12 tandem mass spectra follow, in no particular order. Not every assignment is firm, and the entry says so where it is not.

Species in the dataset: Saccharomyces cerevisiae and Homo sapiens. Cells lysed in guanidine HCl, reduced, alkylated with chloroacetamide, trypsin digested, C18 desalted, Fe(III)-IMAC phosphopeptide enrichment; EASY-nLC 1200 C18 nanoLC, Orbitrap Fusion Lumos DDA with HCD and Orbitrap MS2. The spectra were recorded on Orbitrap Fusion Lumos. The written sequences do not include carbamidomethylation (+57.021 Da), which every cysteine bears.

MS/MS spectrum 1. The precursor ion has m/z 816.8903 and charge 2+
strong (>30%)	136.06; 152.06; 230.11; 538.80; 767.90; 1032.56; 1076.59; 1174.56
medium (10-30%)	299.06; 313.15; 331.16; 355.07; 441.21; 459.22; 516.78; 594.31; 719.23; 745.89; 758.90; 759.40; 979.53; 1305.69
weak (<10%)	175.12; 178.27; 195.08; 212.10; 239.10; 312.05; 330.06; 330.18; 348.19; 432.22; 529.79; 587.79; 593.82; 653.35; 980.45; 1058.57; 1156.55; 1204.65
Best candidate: TQTQPPSHLLS[Phospho]TSR, toss-up; alternatively TQTQPPSHLLSTS[Phospho]R, long shot; alternatively TQTQPPS[Phospho]HLLSTSR, long shot; alternatively TQTQPPSHLLST[Phospho]SR, long shot
Same sequence; the site is what is uncertain.
Ions assigned for the first candidate: 175.12 = y(1), 212.10 = b(2)-H2O, 230.11 = b(2), 313.15 = b(3)-H2O, 331.16 = b(3), 432.22 = y(4)-H3PO4, 441.21 = b(4)-H2O, 459.22 = b(4), 538.80 = y(10)-H3PO4++, 587.79 = y(10)++, 767.90 = precursor-H3PO4++, 979.53 = y(9)-H3PO4, 1076.59 = y(10)-H3PO4, 1156.55 = y(10)-H2O, 1174.56 = y(10), 1204.65 = y(11)-H3PO4, 1305.69 = y(12)-H3PO4

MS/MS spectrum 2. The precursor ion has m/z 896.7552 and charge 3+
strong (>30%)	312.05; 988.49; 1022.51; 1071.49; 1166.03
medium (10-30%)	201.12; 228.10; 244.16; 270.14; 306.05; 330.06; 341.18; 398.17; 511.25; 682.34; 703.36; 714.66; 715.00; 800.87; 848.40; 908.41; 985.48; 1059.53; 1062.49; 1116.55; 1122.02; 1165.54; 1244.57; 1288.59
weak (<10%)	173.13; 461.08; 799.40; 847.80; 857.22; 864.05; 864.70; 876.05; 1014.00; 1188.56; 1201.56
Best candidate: none found

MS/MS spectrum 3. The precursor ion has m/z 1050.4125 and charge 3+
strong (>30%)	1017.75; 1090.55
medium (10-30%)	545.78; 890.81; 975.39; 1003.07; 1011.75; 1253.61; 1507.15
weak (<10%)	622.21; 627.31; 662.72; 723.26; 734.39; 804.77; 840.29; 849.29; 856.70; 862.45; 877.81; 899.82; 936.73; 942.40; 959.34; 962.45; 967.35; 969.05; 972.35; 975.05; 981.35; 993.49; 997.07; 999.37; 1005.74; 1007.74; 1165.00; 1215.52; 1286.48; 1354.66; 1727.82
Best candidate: not identified

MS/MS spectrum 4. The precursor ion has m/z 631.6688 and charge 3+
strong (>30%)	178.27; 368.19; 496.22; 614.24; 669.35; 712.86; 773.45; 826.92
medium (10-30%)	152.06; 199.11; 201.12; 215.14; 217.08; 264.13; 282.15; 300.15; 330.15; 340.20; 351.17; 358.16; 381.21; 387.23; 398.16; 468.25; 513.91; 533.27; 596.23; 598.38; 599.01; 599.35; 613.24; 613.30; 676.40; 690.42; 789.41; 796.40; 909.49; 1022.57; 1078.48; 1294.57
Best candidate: no peptide assigned

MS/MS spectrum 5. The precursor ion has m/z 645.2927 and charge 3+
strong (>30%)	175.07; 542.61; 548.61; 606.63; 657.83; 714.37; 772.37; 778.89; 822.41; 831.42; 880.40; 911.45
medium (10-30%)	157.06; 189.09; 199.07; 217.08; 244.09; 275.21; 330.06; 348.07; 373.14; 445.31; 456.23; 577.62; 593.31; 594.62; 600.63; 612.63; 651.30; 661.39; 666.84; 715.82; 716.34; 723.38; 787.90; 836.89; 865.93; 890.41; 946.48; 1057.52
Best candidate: SSSELEKESS[Phospho]ESEAVKK, toss-up; alternatively SSSELEKES[Phospho]SESEAVKK, long shot
Same sequence; the site is what is uncertain.
Ions assigned for the first candidate: 157.06 = b(2)-H2O, 175.07 = b(2), 189.09 = int(SE-CO), 199.07 = int(SE-H2O), 217.08 = int(SE), 244.09 = b(3)-H2O, 275.21 = y(2), 373.14 = b(4)-H2O, 445.31 = y(4), 612.63 = precursor-H3PO4+++, 651.30 = y(11)++, 661.39 = y(6), 666.84 = y(12)-H3PO4++, 715.82 = y(12)++, 716.34 = y(12)++ isotope, 723.38 = y(13)-H3PO4++, 772.37 = y(13)++, 787.90 = y(14)-H3PO4++, 831.42 = y(15)-H3PO4++, 836.89 = y(14)++, 880.40 = y(15)++, 890.41 = b(8), 946.48 = y(9)-H3PO4

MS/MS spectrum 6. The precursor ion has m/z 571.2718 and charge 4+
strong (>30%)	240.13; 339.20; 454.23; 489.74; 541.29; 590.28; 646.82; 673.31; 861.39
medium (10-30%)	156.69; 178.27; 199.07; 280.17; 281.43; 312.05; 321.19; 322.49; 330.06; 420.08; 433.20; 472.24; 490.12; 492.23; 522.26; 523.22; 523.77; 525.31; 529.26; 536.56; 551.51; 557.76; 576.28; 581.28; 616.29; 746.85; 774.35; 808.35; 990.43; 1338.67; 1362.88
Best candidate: KRSST[Phospho]PQISNIESTGSGGMHK, toss-up; alternatively KRSS[Phospho]TPQISNIESTGSGGMHK, long shot; alternatively KRS[Phospho]STPQISNIESTGSGGMHK, long shot
Same sequence; the site is what is uncertain.
Ions assigned for the first candidate: 339.20 = int(PQI), 433.20 = b(7)++, 454.23 = y(4)-H2O, 472.24 = y(4), 489.74 = b(8)++, 529.26 = y(5), 541.29 = b(10)-H3PO4++, 581.28 = b(10)-H2O++, 590.28 = b(10)++, 616.29 = y(6), 646.82 = b(11)++, 673.31 = y(7), 774.35 = y(8), 861.39 = y(9), 990.43 = y(10)

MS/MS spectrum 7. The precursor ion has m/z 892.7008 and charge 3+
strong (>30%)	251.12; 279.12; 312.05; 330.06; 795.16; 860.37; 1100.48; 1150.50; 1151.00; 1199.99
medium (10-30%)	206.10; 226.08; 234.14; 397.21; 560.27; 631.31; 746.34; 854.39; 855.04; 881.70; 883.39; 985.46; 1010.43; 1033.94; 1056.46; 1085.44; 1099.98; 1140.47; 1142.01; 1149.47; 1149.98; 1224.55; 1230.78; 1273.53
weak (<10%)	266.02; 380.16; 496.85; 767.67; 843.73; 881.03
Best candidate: no confident match

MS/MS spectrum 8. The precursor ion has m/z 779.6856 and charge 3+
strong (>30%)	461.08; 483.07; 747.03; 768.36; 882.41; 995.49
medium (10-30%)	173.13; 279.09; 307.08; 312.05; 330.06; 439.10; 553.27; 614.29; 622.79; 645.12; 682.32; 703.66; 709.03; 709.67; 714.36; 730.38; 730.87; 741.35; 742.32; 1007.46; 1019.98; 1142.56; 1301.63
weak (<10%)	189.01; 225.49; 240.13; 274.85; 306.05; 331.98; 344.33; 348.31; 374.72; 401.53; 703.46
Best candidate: no confident match

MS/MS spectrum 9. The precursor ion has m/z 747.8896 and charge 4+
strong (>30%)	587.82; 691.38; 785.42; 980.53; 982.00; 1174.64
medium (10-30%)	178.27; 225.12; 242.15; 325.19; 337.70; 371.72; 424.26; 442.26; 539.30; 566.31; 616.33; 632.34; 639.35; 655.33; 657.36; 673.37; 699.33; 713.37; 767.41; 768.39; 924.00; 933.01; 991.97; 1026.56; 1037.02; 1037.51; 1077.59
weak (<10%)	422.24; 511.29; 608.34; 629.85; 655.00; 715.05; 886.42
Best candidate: not identified

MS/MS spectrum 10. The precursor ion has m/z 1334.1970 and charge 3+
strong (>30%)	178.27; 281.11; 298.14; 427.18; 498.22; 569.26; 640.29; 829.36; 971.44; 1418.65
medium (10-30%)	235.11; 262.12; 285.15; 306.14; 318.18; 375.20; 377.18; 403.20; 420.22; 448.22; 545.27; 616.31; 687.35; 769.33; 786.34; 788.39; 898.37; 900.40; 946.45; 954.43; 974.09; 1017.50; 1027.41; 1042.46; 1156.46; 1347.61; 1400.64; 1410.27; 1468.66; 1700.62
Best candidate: unassigned

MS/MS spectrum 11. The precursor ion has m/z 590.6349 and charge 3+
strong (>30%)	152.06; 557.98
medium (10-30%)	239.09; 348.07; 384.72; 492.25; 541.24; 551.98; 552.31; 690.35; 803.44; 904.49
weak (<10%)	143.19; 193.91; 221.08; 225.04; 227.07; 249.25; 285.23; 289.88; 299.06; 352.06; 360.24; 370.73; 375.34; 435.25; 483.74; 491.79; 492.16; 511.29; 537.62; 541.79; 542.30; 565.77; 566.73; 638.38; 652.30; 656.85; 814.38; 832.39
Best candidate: no confident match

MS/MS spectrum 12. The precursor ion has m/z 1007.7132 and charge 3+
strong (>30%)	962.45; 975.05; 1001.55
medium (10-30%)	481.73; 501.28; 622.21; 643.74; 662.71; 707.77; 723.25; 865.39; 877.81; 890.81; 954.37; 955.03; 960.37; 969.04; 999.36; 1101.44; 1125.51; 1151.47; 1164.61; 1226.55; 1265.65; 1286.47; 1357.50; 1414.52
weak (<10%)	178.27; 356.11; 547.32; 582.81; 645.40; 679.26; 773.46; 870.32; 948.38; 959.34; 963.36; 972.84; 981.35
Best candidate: not identified